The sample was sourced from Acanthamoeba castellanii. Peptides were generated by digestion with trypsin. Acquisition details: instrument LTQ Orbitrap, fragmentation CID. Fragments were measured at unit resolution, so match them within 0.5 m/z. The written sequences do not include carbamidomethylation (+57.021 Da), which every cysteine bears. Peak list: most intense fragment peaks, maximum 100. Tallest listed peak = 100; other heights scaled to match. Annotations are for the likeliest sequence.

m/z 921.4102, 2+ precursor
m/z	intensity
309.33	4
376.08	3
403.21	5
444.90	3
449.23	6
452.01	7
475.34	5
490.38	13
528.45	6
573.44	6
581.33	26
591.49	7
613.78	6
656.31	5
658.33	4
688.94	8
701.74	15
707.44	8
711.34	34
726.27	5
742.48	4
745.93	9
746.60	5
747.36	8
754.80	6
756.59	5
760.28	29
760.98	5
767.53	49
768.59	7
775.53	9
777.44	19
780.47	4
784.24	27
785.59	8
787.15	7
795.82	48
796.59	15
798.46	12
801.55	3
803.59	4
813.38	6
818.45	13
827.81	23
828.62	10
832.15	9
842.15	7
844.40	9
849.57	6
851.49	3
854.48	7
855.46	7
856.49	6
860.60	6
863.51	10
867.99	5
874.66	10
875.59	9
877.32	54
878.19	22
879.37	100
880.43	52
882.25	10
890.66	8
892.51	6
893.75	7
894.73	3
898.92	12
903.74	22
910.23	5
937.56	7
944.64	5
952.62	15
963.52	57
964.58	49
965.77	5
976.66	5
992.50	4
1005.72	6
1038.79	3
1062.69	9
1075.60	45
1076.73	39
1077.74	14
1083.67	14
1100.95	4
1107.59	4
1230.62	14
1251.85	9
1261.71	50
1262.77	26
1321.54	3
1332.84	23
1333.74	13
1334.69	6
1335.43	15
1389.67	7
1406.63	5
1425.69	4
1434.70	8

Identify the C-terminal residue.
The residue is alanine (A).

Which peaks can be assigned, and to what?
y6	581.33
y7	767.53
y9	963.52
y10	1062.69
b6	780.47
b7	879.37
b8	976.66
b9	1075.60
b10	1261.71
b11	1332.84
b12	1389.67
b15(2+)	877.32
a7	851.49
y7 iso1	768.59
b7 iso1	880.43
b9 iso1	1076.73
b10 iso1	1262.77
b11 iso1	1333.74

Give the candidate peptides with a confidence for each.
FMDRDDVPVWAGEAYA
Confidence: almost certain
Next best: nothing close

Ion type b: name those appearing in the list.
b6, b7, b8, b9, b10, b11, b12 and b15.

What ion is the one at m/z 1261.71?
The m/z 1261.71 peak is b10, meaning the first 10 residues (FMDRDDVPVW), charge 1+.